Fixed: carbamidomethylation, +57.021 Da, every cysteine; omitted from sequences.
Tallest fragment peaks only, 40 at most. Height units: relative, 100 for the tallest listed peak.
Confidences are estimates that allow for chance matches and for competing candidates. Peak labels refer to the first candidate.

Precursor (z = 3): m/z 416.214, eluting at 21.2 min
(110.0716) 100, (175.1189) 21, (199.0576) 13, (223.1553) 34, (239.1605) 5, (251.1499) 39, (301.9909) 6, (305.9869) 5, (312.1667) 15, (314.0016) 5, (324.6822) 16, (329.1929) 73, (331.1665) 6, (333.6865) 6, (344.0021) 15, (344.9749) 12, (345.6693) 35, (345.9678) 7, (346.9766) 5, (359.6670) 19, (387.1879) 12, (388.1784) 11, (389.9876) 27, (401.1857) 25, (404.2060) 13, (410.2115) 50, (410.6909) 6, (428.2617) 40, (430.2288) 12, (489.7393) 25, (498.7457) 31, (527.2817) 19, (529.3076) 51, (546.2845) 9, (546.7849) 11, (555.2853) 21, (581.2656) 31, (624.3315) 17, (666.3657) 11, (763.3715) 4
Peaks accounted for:
  110.0716 immonium H
  329.1929 y3
  529.3076 y5
  410.2115 p-H2O(3+)
  428.2617 y4
  251.1499 b2
  223.1553 a2
  581.2656 b5
  498.7457 y9(2+)
  401.1857 b7-H2O(2+)
  489.7393 y9-H2O(2+)
  175.1189 y1
  555.2853 y10(2+)
  359.6670 b6(2+)
  324.6822 y6-H2O(2+)
  312.1667 y3-NH3
  666.3657 y6
  546.7849 y10-H2O(2+) iso1
  546.2845 y10-H2O(2+)
  333.6865 y6(2+)
Best hit: HLSQDHTVPGR
Match probability: 99%
Elemental formula: C52H83N19O17
Protein match: Histone-lysine N-methyltransferase, H3 lysine-79 specific (DOT1L, Q8TEK3)
Species: Homo sapiens

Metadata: Species sampled: Homo sapiens. Digestion: trypsin. Method used for fragmentation: HCD.